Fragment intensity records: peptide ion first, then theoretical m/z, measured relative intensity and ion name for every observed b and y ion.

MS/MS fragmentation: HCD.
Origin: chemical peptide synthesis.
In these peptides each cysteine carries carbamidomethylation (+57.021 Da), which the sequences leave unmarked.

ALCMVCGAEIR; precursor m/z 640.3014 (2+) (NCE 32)
175.119 64 y1
185.128 18 b2
288.203 43 y2
345.159 55 b3
417.246 10 y3
468.225 3 y8++
476.200 7 b4
488.283 10 y4
545.304 36 y5
548.241 7 y9++
575.268 6 b5
705.335 100 y6
804.403 55 y7
935.444 37 y8
1095.474 1 y9

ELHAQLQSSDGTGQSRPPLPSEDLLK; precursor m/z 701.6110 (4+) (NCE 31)
147.113 7 y1
187.144 1 y3++
226.119 1 b4++
260.197 2 y2
290.148 1 b5++
346.690 1 b6++
373.281 1 y3
380.193 1 b3
401.221 2 y7++
410.719 1 b7++
451.230 1 b4
454.235 1 b8++
488.308 1 y4
554.816 1 y10++
579.289 3 b5
617.350 1 y5
634.299 1 b12++
676.383 3 y12++
692.373 7 b6
704.383 1 y6
768.923 5 y14++
801.435 3 y7
819.446 2 y15++
820.431 2 b7
847.957 3 y16++
854.437 1 y24+++
905.471 2 y17++
907.463 1 b8
945.459 1 b18++
948.987 2 y18++
992.503 100 y19++
994.495 1 b9
1002.001 1 b19++
1056.532 1 y20++
1109.522 1 b10
1166.544 1 b11
1267.591 1 b12
1272.620 1 b24++

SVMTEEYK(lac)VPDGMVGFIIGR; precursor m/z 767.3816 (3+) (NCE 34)
175.119 16 y1
187.108 20 b2
232.140 11 y2
318.148 2 b3
345.224 15 y3
419.196 3 b4
458.309 14 y4
548.238 3 b5
581.308 12 y11++
605.377 14 y5
630.842 3 y12++
662.398 94 y6
677.281 8 b6
761.467 41 y7
840.344 6 b7
892.507 9 y8
949.529 43 y9
1040.460 6 b8
1064.556 25 y10
1139.529 4 b9
1161.609 100 y11
1260.677 7 y12

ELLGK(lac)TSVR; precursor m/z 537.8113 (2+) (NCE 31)
175.119 16 y1
243.134 38 b2
274.187 4 y2
331.695 6 y5++
356.218 2 b3
357.705 2 b6++
360.206 4 y6++
361.219 17 y3
401.221 1 b7++
416.748 19 y7++
450.755 1 b8++
462.267 53 y4
473.290 2 y8++
613.356 1 b5
662.383 19 y5
714.403 12 b6
719.405 100 y6
832.489 63 y7
945.573 1 y8

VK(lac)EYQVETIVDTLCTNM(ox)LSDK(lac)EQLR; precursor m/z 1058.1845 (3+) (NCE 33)
175.119 100 y1
288.203 50 y2
300.192 72 b2
416.262 32 y3
429.234 100 b3
545.304 46 y4
592.298 20 b4
720.356 32 b5
745.420 55 y5
860.447 50 y6
947.479 93 y7
948.467 58 b7
1056.995 82 b17++
1060.563 66 y8
1207.599 28 y9
1321.642 41 y10
1422.689 49 y11

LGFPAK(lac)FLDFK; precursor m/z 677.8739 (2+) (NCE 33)
147.113 28 y1
171.113 14 b2
294.181 61 y2
318.181 6 b3
409.208 14 y3
470.761 1 y7++
519.287 72 y8++
522.292 13 y4
592.821 8 y9++
669.361 27 y5
686.387 1 b6
833.456 1 b7
869.477 27 y6
940.514 40 y7
1037.567 100 y8
1184.635 4 y9
1241.656 11 y10

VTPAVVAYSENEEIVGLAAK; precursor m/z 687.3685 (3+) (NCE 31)
145.097 1 y3++
147.113 55 y1
201.123 100 b2
218.150 8 y2
289.187 26 y3
298.176 5 b3
369.213 12 b4
402.271 8 y4
459.293 27 y5
468.282 5 b5
558.361 28 y6
567.350 8 b6
586.812 1 y11++
638.387 3 b7
671.445 18 y7
800.488 14 y8
801.451 20 b8
929.530 3 y9
1017.525 1 b10
1043.573 2 y10
1172.616 1 y11
1259.648 6 y12
1260.611 1 b12
1389.653 1 b13

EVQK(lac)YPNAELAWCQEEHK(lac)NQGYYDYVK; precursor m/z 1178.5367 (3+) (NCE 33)
246.181 44 y2
357.177 100 b3
524.271 46 y4
557.293 95 b4
687.335 68 y5
907.420 63 y7

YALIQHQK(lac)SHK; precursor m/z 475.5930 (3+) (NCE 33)
147.113 18 y1
235.108 69 b2
284.172 21 y2
348.192 8 b3
371.204 24 y3
418.722 38 y6++
482.752 17 y7++
539.294 65 y8++
571.320 39 y4
595.836 62 y9++
631.354 70 y10++
699.378 44 y5
836.437 100 y6
964.496 32 y7
1077.580 14 y8

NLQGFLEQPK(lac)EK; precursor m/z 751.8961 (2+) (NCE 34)
147.113 14 y1
228.134 17 b2
276.155 3 y2
356.193 14 b3
413.214 5 b4
476.271 9 y3
560.283 2 b5
573.324 100 y4
701.383 10 y5
830.425 24 y6
943.509 24 y7
1090.578 7 y8
1147.599 35 y9
1275.658 7 y10

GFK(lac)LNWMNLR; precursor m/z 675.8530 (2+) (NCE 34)
175.119 92 y1
205.097 13 b2
288.203 16 y2
402.246 17 y3
405.213 68 b3
533.286 33 y4
719.366 41 y5
833.409 93 y6
946.493 100 y7
1146.609 23 y8

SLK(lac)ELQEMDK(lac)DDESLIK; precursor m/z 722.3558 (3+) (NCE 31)
147.113 71 y1
187.144 56 y3++
201.123 42 b2
260.197 28 y2
322.187 24 b5++
373.281 5 y3
386.216 10 b6++
401.239 63 b3
450.737 5 b7++
460.313 14 y4
510.266 28 y8++
530.282 59 b4
567.780 18 y9++
573.771 8 b9++
589.356 17 y5
633.300 13 y10++
643.366 41 b5
704.383 100 y6
761.851 5 y12++
771.425 14 b6
818.393 2 y13++
819.409 59 y7
853.377 5 b13++
882.914 5 y14++
896.893 4 b14++
900.467 39 b7
1019.526 29 y8
1031.508 20 b8
1134.552 72 y9
1265.593 17 y10
1394.635 6 y11